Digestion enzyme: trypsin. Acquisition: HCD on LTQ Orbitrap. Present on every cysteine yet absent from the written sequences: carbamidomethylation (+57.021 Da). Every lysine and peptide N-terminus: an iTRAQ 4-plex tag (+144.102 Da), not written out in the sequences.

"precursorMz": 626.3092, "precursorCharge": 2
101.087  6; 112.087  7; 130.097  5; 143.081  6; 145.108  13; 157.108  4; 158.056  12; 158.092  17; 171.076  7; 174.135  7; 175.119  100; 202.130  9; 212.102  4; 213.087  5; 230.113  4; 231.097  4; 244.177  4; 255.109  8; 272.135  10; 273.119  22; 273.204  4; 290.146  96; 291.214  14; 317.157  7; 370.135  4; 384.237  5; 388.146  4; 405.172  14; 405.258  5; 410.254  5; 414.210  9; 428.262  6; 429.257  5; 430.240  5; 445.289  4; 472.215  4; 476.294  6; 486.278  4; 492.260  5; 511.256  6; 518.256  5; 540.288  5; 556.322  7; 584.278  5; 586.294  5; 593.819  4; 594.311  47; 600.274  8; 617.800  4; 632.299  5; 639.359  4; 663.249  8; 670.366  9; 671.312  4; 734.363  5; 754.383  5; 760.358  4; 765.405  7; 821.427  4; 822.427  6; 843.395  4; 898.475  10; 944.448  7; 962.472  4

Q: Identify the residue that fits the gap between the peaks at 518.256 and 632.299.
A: The step is 114.043; asparagine (N) has residue mass 114.043 and matches it.

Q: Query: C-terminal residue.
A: R, that is, arginine.

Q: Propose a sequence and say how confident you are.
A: VTM[+15.9949]QNLN[+0.9840]DR
Estimated confidence: near certain
Close rivals: n/a

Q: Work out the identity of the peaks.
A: 175.119 = y1, 290.146 = y2, 594.311 = precursor-CH4SO++, 273.119 = y2-NH3, 158.092 = y1-NH3, 405.172 = y3, 145.108 = intact tag, 898.475 = b7-CH4SO, 272.135 = y2-H2O, 670.366 = b5-CH4SO, 556.322 = b4-CH4SO, 944.448 = y8-CH4SO, 112.087 = R-NH3 immonium, 428.262 = b3-CH4SO, 492.260 = b3, 734.363 = b5, 632.299 = y5, 518.256 = y4, 157.108 = y1-H2O, 617.800 = precursor-NH3++, 843.395 = y7-CH4SO, 244.177 = b1, 962.472 = b7, 388.146 = y3-NH3, 760.358 = y6

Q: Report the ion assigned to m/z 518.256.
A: m/z 518.256 is due to y4, that is, the last 4 residues (LNDR), charge 1+.

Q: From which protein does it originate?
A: Keratin, type I cytoskeletal 25 (KRT25, Q7Z3Z0), residues 81 to 89 (other genes whose proteins hold it: 6).